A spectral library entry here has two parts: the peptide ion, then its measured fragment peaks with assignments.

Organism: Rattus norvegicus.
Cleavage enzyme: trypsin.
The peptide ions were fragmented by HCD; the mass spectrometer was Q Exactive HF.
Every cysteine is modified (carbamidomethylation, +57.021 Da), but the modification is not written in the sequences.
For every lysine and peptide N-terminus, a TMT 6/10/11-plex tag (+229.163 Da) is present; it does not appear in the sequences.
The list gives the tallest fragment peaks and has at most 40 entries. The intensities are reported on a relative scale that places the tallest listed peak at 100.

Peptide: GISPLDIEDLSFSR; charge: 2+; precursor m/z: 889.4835
110.072 26
120.081 21 immonium F
158.092 12 y1-NH3+
159.092 14
175.119 57 y1+
230.171 52 cleaved tag
245.125 11 y2-NH3+
287.192 28 b1+
289.134 13
304.280 10
354.203 15
372.281 29 a2+
376.276 18
382.197 23
399.117 24
400.277 48 b2+
470.154 24
487.308 56 b3+
491.240 90
609.335 100 y5+
678.332 11
697.448 12 b5+
724.364 17 y6+
812.475 75 b6+
842.455 10
843.460 12
880.483 13 parent-H2O++
880.977 19 parent-NH3++
906.523 12
966.492 54 y8+
1054.594 15 b8+
1071.111 16
1081.515 10 y9+
1130.602 10
1169.629 49 b9+
1291.650 36 y11+
1378.692 27 y12+
1619.818 11
1620.837 38
1622.841 28
Estimated confidence: 0.99